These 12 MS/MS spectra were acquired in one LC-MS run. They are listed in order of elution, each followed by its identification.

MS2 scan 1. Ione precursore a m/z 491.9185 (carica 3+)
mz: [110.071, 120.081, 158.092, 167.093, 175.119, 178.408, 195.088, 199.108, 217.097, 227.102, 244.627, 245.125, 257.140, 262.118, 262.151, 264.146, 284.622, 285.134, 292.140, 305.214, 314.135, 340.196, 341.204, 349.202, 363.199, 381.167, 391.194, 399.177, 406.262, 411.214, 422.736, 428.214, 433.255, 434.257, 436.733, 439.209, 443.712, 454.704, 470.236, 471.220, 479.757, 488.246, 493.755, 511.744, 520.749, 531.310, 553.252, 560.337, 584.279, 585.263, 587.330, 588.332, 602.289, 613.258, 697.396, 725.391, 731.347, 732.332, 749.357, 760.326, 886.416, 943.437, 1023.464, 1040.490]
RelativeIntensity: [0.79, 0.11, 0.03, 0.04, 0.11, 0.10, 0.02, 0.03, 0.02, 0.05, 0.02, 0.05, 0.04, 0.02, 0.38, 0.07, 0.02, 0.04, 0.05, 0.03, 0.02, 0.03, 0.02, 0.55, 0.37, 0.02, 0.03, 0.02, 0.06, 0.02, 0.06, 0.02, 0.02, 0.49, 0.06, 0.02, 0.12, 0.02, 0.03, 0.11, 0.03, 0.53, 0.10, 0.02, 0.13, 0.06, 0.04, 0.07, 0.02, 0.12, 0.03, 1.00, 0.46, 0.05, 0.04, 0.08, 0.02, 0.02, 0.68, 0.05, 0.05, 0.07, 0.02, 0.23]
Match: [+304.2071]-EPGHFNPESR - 0.99
Modifications: a TMTpro tag on the N-terminus | Theoretical neutral mass: 1472.7333 Da | Bonds covered: 9 of 9
Peak assignments: 588.332 -> b3, 110.071 -> immonium H, 749.357 -> y6, 488.246 -> y4, 434.257 -> b1, 602.289 -> y5, 262.151 -> y2, 363.199 -> b4++, 1040.490 -> y9, 520.749 -> y9++, 585.263 -> y5-NH3, 443.712 -> y7++, 120.081 -> immonium F, 471.220 -> y4-NH3, 175.119 -> y1, 493.755 -> b6++, 725.391 -> b4, 560.337 -> a3, 943.437 -> y8, 531.310 -> b2, 436.733 -> b5++, 406.262 -> a1, 886.416 -> y7, 227.102 -> internal PE, 245.125 -> y2-NH3, 292.140 -> internal PGH, 553.252 -> internal PGHFN, 697.396 -> a4, 257.140 -> internal HF-CO, 285.134 -> internal HF, 167.093 -> internal GH-CO, 305.214 -> cleaved tag, 391.194 -> y3, 158.092 -> y1-NH3, 470.236 -> y4-H2O, 199.108 -> internal PE-CO, 314.135 -> internal PES, 244.627 -> y4++, 262.118 -> internal FN, 439.209 -> internal PGHF, 584.279 -> y5-H2O, 195.088 -> internal GH, 399.177 -> internal HFN, 732.332 -> y6-NH3, 731.347 -> y6-H2O, 511.744 -> y9-H2O++, 1023.464 -> y9-NH3

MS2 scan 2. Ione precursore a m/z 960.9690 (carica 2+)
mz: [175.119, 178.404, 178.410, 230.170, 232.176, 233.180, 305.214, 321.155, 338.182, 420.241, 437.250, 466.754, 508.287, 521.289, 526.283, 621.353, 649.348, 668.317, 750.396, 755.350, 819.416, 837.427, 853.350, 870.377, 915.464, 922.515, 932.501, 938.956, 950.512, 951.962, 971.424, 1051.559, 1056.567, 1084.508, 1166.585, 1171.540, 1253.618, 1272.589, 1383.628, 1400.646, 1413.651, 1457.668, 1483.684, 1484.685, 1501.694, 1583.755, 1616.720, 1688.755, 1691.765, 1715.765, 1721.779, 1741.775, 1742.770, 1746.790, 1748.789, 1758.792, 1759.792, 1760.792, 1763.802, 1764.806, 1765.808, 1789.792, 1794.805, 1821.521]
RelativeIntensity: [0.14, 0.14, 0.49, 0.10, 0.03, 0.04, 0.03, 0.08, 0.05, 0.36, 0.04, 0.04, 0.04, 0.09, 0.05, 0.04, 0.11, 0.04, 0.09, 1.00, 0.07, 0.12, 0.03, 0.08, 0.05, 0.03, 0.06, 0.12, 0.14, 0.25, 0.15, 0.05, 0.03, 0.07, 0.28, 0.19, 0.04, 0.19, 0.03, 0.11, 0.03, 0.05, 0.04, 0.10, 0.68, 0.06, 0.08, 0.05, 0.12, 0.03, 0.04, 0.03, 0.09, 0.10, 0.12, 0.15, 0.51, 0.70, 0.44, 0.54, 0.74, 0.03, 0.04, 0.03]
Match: [+304.2071]-DTQTSITDSC[+57.0215]AVYR - 0.99
Modifications: a TMTpro tag on the N-terminus and carbamidomethylation on C10 | Theoretical neutral mass: 1919.9219 Da | Bonds covered: 13 of 13
Peak assignments: 755.350 -> y6, 1501.694 -> y13, 420.241 -> b1, 1166.585 -> b8, 951.962 -> precursor-H2O++, 1171.540 -> y10, 1272.589 -> y11, 971.424 -> y8, 175.119 -> y1, 950.512 -> b6, 837.427 -> b5, 649.348 -> b3, 1400.646 -> y12, 1484.685 -> b11, 521.289 -> b2, 750.396 -> b4, 870.377 -> y7, 321.155 -> y2-NH3, 1084.508 -> y9, 819.416 -> b5-H2O, 932.501 -> b6-H2O, 1583.755 -> b12, 338.182 -> y2, 1051.559 -> b7, 508.287 -> y4, 437.250 -> y3, 1483.684 -> y13-H2O, 1253.618 -> b9, 621.353 -> a3, 668.317 -> y5, 922.515 -> a6, 1383.628 -> y12-NH3, 1413.651 -> b10, 305.214 -> cleaved tag, 853.350 -> y7-NH3

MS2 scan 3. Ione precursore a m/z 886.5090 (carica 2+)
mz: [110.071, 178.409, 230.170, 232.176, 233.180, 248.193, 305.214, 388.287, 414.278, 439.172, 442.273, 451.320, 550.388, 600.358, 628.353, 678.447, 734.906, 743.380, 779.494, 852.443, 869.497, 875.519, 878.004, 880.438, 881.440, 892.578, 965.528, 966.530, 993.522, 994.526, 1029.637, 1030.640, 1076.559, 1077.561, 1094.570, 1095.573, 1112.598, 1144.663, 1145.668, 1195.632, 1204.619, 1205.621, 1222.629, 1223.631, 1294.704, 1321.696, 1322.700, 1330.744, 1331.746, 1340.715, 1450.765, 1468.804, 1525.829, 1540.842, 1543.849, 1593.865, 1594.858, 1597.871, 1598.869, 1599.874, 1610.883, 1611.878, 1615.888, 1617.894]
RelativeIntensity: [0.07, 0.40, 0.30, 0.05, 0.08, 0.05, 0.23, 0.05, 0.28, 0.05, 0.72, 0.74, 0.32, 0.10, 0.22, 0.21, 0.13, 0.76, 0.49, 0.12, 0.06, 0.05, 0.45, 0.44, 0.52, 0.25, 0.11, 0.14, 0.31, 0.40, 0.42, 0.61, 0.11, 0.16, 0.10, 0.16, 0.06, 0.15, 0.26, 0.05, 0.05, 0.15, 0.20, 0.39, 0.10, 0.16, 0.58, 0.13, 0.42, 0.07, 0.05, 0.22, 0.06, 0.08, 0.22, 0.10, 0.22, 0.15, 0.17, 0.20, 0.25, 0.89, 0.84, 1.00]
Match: [+304.2071]-HWDHLTQVK[+304.2071] - 0.99
Modifications: a TMTpro tag on the N-terminus and a TMTpro tag on K9 | Theoretical neutral mass: 1771.0026 Da | Bonds covered: 8 of 8
Peak assignments: 743.380 -> b3, 451.320 -> y1, 442.273 -> b1, 779.494 -> y4, 880.438 -> b4, 1029.637 -> y6, 550.388 -> y2, 993.522 -> b5, 414.278 -> a1, 892.578 -> y5, 305.214 -> cleaved tag, 628.353 -> b2, 678.447 -> y3, 1222.629 -> b7, 1321.696 -> b8, 1144.663 -> y7, 1330.744 -> y8, 852.443 -> a4, 965.528 -> a5, 1076.559 -> b6-H2O, 600.358 -> a2, 1094.570 -> b6, 110.071 -> immonium H, 1204.619 -> b7-H2O, 439.172 -> internal WDH

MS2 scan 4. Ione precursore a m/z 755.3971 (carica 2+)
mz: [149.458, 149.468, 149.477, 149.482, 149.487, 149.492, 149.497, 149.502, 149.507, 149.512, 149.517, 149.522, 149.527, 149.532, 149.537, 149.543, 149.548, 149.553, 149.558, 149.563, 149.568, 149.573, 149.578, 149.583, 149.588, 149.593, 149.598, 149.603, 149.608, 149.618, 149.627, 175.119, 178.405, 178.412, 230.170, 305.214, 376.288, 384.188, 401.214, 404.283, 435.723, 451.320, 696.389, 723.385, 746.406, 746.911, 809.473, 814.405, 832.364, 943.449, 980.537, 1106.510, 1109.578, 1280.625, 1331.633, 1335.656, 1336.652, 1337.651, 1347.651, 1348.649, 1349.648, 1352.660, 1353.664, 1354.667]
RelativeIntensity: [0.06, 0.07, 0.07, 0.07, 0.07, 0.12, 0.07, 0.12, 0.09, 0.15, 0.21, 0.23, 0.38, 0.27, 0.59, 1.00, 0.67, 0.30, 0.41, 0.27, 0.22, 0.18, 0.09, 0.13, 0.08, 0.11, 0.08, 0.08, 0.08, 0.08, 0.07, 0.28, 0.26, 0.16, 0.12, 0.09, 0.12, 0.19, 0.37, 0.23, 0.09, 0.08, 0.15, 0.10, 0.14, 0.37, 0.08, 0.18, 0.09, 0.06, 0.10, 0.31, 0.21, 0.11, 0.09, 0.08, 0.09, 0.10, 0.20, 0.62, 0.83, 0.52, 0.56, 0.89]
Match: [+304.2071]-VYELGNEPER - 0.99
Modifications: a TMTpro tag on the N-terminus | Theoretical neutral mass: 1508.7796 Da | Bonds covered: 7 of 9
Peak assignments: 401.214 -> y3, 1106.510 -> y9, 175.119 -> y1, 404.283 -> b1, 1109.578 -> b7, 384.188 -> y3-NH3, 814.405 -> y7, 696.389 -> b3, 376.288 -> a1, 980.537 -> b6, 305.214 -> cleaved tag, 809.473 -> b4, 943.449 -> y8

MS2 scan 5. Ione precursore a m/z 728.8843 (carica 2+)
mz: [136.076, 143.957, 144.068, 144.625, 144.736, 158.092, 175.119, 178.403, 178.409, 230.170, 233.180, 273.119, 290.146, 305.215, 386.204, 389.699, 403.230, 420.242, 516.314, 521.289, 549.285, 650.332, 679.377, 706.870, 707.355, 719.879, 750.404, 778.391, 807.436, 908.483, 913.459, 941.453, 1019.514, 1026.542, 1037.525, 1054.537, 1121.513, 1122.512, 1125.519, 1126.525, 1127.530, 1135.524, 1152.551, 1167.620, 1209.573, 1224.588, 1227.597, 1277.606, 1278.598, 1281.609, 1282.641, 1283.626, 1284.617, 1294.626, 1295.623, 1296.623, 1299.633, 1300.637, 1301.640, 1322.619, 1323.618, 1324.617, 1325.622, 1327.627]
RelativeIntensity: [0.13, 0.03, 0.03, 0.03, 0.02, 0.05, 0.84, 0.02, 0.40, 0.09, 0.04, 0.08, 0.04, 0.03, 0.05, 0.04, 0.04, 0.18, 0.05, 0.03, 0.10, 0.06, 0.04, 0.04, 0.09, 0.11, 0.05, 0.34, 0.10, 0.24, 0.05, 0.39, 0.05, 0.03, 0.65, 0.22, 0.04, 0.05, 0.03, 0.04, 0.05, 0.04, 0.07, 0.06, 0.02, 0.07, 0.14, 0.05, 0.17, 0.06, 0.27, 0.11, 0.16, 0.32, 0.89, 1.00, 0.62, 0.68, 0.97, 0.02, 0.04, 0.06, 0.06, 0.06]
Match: [+304.2071]-DETGAYLIDR - 0.99
Modifications: a TMTpro tag on the N-terminus | Theoretical neutral mass: 1455.7530 Da | Bonds covered: 9 of 9
Peak assignments: 175.119 -> y1, 1037.525 -> y9, 941.453 -> b6, 778.391 -> b5, 1282.641 -> b9, 908.483 -> y8, 1054.537 -> b7, 420.242 -> b1, 136.076 -> immonium Y, 719.879 -> precursor-H2O++, 549.285 -> b2, 807.436 -> y7, 707.355 -> b4, 273.119 -> y2-NH3, 650.332 -> b3, 1167.620 -> b8, 158.092 -> y1-NH3, 1019.514 -> y9-H2O, 913.459 -> a6, 516.314 -> y4, 386.204 -> y3-NH3, 290.146 -> y2, 679.377 -> y5, 403.230 -> y3, 521.289 -> a2, 305.215 -> cleaved tag, 1026.542 -> a7

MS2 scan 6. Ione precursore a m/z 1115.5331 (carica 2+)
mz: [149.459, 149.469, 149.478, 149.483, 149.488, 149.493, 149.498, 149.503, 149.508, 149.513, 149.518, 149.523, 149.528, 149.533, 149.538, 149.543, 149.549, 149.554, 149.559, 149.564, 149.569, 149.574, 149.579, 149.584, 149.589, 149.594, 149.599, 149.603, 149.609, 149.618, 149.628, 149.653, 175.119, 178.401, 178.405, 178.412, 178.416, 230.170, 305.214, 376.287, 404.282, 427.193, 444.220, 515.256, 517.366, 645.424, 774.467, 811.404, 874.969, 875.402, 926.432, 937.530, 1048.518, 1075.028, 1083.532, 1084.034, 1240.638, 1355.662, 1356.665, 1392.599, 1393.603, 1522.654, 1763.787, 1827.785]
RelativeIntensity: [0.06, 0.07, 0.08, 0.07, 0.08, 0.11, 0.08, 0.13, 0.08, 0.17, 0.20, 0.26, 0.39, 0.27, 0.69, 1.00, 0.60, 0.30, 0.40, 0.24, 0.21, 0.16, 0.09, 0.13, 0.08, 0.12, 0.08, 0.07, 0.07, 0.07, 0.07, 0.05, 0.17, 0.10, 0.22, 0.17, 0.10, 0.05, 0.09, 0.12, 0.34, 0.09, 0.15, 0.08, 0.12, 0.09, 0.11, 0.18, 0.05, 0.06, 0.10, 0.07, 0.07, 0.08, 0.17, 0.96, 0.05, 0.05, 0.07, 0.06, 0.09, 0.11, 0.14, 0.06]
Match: [+304.2071]-VLQEYTSDDM[+15.9949]NVAPGDR - 0.90
Modifications: a TMTpro tag on the N-terminus and oxidation on M10 | Theoretical neutral mass: 2229.0544 Da | Bonds covered: 10 of 16
Peak assignments: 404.282 -> b1, 811.404 -> y8-CH4SO, 1083.532 -> precursor-CH4SO++, 175.119 -> y1, 444.220 -> y4, 517.366 -> b2, 376.287 -> a1, 774.467 -> b4, 926.432 -> y9-CH4SO, 1393.603 -> y13-CH4SO 13C, 305.214 -> cleaved tag, 427.193 -> y4-NH3, 645.424 -> b3, 515.256 -> y5, 1356.665 -> b9 13C, 937.530 -> b5, 1392.599 -> y13-CH4SO, 875.402 -> y8, 1355.662 -> b9, 1240.638 -> b8

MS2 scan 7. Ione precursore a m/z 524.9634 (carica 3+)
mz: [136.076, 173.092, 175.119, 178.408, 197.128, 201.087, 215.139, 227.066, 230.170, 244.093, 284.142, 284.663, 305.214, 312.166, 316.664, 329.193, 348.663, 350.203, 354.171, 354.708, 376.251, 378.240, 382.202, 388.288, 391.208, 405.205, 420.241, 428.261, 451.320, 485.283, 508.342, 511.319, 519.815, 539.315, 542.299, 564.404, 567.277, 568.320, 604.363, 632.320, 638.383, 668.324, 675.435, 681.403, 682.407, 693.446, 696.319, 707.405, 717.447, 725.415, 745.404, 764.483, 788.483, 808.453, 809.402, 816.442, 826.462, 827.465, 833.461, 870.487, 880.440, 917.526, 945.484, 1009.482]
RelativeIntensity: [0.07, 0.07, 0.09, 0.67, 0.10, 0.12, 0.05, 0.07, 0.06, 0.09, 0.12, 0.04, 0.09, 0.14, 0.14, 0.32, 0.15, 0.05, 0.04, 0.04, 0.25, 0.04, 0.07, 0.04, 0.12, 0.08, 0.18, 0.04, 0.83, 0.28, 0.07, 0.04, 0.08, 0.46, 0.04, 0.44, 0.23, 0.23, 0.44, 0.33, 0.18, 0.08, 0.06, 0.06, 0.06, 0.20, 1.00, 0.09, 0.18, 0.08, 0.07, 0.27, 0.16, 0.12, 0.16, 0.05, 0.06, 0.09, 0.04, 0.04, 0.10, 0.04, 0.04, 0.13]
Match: [+304.2071]-DM[+15.9949]EIAELK[+304.2071] - 0.99
Modifications: a TMTpro tag on the N-terminus, oxidation on M2 and a TMTpro tag on K8 | Theoretical neutral mass: 1571.8726 Da | Bonds covered: 7 of 7
Peak assignments: 696.319 -> b3, 451.320 -> y1, 564.404 -> y2, 632.320 -> b3-CH4SO, 764.483 -> y4, 568.320 -> y7-H2O++, 567.277 -> b2, 693.446 -> y3, 420.241 -> b1, 809.402 -> b4, 1009.482 -> b6, 880.440 -> b5, 305.214 -> cleaved tag, 668.324 -> a3, 745.404 -> b4-CH4SO, 675.435 -> y3-H2O, 816.442 -> b5-CH4SO, 945.484 -> b6-CH4SO

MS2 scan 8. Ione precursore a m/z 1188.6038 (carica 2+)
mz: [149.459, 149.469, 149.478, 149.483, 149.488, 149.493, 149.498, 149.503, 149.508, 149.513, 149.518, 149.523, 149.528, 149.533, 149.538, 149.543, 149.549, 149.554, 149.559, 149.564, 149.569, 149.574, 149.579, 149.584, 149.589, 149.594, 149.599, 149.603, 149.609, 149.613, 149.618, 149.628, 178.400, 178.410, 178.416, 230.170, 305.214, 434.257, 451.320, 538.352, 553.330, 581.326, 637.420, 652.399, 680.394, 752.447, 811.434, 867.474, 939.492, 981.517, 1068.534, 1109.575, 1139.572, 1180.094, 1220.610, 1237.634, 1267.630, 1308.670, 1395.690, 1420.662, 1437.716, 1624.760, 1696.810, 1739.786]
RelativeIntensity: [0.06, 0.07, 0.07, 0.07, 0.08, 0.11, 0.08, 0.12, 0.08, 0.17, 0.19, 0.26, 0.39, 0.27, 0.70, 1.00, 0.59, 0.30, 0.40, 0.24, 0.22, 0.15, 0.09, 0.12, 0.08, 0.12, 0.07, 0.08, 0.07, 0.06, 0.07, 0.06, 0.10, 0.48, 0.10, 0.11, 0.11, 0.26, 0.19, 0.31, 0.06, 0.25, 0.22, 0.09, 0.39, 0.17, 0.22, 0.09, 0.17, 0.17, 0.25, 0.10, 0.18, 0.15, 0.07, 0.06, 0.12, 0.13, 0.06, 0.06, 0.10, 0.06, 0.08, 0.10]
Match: [+304.2071]-EFVMQEAQQNDDVSK[+304.2071] - 0.99
Modifications: a TMTpro tag on the N-terminus and a TMTpro tag on K15 | Theoretical neutral mass: 2375.1924 Da | Bonds covered: 14 of 14
Peak assignments: 680.394 -> b3, 538.352 -> y2, 434.257 -> b1, 581.326 -> b2, 1068.534 -> b6, 811.434 -> b4, 637.420 -> y3, 451.320 -> y1, 1139.572 -> b7, 939.492 -> b5, 981.517 -> y6, 752.447 -> y4, 1180.094 -> precursor-NH3++, 1308.670 -> y9, 1267.630 -> b8, 305.214 -> cleaved tag, 1437.716 -> y10, 1109.575 -> y7, 1739.786 -> b12, 867.474 -> y5, 652.399 -> a3, 1696.810 -> y12, 1220.610 -> y8-NH3, 1395.690 -> b9, 1237.634 -> y8, 553.330 -> a2, 1624.760 -> b11

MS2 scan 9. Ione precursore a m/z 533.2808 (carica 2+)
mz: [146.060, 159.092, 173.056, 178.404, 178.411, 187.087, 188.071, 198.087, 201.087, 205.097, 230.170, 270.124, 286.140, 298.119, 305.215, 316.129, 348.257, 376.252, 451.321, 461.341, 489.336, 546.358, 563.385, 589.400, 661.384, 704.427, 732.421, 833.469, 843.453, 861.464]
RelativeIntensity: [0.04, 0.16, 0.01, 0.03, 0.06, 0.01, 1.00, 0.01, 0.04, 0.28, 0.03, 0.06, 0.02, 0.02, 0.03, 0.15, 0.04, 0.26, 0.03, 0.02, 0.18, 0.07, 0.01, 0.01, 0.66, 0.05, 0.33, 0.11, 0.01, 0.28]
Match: [+304.2071]-AIGDAEW - 0.99
Modifications: a TMTpro tag on the N-terminus | Theoretical neutral mass: 1064.5463 Da | Bonds covered: 6 of 6
Peak assignments: 661.384 -> b4, 732.421 -> b5, 861.464 -> b6, 205.097 -> y1, 376.252 -> b1, 489.336 -> b2, 159.092 -> immonium W, 316.129 -> y2-H2O, 833.469 -> a6, 546.358 -> b3, 704.427 -> a5, 348.257 -> a1, 201.087 -> internal AE, 305.215 -> cleaved tag, 461.341 -> a2, 286.140 -> internal IGD, 173.056 -> internal GD, 843.453 -> b6-H2O, 187.087 -> y1-H2O

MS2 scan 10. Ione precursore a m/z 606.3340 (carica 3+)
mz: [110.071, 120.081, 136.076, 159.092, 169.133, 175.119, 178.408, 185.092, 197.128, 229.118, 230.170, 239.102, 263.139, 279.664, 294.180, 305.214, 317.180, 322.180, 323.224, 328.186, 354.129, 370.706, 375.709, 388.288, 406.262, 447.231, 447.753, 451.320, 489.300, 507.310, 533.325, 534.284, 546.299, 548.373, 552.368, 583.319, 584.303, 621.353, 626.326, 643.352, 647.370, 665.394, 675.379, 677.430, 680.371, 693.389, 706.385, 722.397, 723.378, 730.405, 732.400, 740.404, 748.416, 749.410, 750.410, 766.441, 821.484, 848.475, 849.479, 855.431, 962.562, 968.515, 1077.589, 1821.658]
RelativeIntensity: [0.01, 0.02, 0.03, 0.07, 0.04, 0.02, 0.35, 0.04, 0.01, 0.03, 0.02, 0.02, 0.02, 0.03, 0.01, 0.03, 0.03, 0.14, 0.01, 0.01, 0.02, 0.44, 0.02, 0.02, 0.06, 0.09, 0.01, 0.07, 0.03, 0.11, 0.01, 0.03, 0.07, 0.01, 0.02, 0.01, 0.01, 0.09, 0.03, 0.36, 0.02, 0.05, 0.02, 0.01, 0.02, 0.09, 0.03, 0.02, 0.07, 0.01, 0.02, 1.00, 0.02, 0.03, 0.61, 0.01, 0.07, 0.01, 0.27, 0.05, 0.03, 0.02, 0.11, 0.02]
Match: [+304.2071]-TTWGVLDPPVGNTR - 0.99
Modifications: a TMTpro tag on the N-terminus | Theoretical neutral mass: 1815.9804 Da | Bonds covered: 11 of 13
Peak assignments: 740.404 -> y7, 750.410 -> b4, 370.706 -> y7++, 643.352 -> y6, 849.479 -> b5, 322.180 -> y6++, 507.310 -> b2, 1077.589 -> b7, 447.231 -> y4, 693.389 -> b3, 821.484 -> a5, 723.378 -> y7-NH3, 159.092 -> immonium W, 546.299 -> y5, 406.262 -> b1, 855.431 -> y8, 665.394 -> a3, 169.133 -> internal PV-CO, 305.214 -> cleaved tag, 962.562 -> b6, 229.118 -> internal LD, 489.300 -> b2-H2O, 626.326 -> y6-NH3, 175.119 -> y1, 675.379 -> b3-H2O, 732.400 -> b4-H2O, 722.397 -> y7-H2O, 968.515 -> y9, 294.180 -> internal PPV, 197.128 -> internal PV, 328.186 -> internal VLD

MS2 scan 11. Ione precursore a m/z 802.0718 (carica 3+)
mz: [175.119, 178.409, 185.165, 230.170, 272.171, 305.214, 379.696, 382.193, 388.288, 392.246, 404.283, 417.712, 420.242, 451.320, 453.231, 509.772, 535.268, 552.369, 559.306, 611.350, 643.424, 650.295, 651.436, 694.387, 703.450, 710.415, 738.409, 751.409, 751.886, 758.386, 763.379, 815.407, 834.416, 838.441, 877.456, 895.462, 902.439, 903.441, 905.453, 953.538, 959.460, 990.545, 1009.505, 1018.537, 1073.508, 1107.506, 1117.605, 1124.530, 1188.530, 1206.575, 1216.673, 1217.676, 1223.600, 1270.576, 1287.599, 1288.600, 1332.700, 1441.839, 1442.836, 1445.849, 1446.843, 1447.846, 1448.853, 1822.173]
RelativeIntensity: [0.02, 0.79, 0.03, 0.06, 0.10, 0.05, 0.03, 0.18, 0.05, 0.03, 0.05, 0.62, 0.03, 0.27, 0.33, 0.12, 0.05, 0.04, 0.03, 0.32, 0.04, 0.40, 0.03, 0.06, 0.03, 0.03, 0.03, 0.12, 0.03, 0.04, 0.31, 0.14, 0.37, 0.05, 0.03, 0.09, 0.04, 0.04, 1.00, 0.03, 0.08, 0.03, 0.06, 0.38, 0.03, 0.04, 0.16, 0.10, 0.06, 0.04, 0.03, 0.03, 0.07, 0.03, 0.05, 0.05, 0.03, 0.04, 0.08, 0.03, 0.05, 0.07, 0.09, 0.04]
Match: [+304.2071]-DDDIAALVVDNGSGM[+15.9949]C[+57.0215]K[+304.2071] - 0.99
Modifications: a TMTpro tag on the N-terminus, oxidation on M15, carbamidomethylation on C16 and a TMTpro tag on K17 | Theoretical neutral mass: 2403.1907 Da | Bonds covered: 16 of 16
Peak assignments: 905.453 -> b6, 650.295 -> b3, 1018.537 -> b7, 834.416 -> b5, 611.350 -> y2, 763.379 -> b4, 451.320 -> y1, 1117.605 -> b8, 815.407 -> y4, 751.409 -> y4-CH4SO, 1124.530 -> y8-CH4SO, 895.462 -> y6-CH4SO, 959.460 -> y6, 1223.600 -> y9-CH4SO, 1188.530 -> y8, 1009.505 -> y7-CH4SO, 694.387 -> y3-CH4SO, 305.214 -> cleaved tag, 1288.600 -> y9 13C, 1287.599 -> y9, 838.441 -> y5-CH4SO, 535.268 -> b2, 903.441 -> y5 13C, 902.439 -> y5, 758.386 -> y3, 877.456 -> a6, 1073.508 -> y7, 1217.676 -> b9 13C, 1216.673 -> b9, 1270.576 -> y9-NH3, 392.246 -> a1, 990.545 -> a7, 420.242 -> b1, 379.696 -> y3++

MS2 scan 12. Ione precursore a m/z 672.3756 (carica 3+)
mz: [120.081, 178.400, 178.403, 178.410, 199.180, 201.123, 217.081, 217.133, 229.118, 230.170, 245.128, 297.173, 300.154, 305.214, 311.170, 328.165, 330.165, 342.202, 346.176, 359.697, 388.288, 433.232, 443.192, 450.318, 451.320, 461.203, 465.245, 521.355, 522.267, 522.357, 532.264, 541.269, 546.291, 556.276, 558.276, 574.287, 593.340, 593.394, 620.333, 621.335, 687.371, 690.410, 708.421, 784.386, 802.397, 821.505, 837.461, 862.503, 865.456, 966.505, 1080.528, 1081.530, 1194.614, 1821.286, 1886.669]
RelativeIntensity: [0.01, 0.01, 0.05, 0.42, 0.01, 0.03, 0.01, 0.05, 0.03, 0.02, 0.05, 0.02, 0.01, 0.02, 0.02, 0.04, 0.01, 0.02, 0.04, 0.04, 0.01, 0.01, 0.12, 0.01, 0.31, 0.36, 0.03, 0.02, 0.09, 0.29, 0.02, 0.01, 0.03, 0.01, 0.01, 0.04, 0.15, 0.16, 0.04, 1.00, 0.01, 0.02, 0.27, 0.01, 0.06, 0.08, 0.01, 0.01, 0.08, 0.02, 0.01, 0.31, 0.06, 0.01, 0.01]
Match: [+304.2071]-C[+57.0215]GVPFTDLLDAAK[+304.2071] - 0.99
Modifications: a TMTpro tag on the N-terminus, carbamidomethylation on C1 and a TMTpro tag on K13 | Theoretical neutral mass: 2014.1054 Da | Bonds covered: 11 of 12
Peak assignments: 621.335 -> b3, 461.203 -> internal PFTD, 451.320 -> y1, 1081.530 -> b7, 522.357 -> y2, 708.421 -> y4, 593.394 -> y3, 593.340 -> a3, 522.267 -> b2, 865.456 -> b5, 821.505 -> y5, 1194.614 -> b8, 217.133 -> internal PF-CO, 245.128 -> internal PF, 574.287 -> internal PFTDL, 346.176 -> internal PFT, 328.165 -> internal PFT-H2O, 201.123 -> internal DL-CO, 229.118 -> internal DL, 465.245 -> b1, 966.505 -> b6, 305.214 -> cleaved tag, 342.202 -> internal DLL, 690.410 -> y4-H2O, 330.165 -> internal TDL, 217.081 -> internal TD, 837.461 -> a5, 300.154 -> internal LDA, 120.081 -> immonium F, 687.371 -> internal PFTDLL

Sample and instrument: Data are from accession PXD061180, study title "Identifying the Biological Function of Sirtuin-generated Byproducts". The sample under study is from Homo sapiens. Recorded for this sample: strain: HCT116; material: cell lysate; extract: soluble fraction after 48-58 °C heat gradient; multiplexed treatments: water control, O-acetyl-ADP-ribose, ADP-ribose, nicotinamide, NAD, AMP (1 mM each). Protease for the digest: trypsin. The spectra come from Orbitrap Fusion Lumos, and fragmentation was by HCD.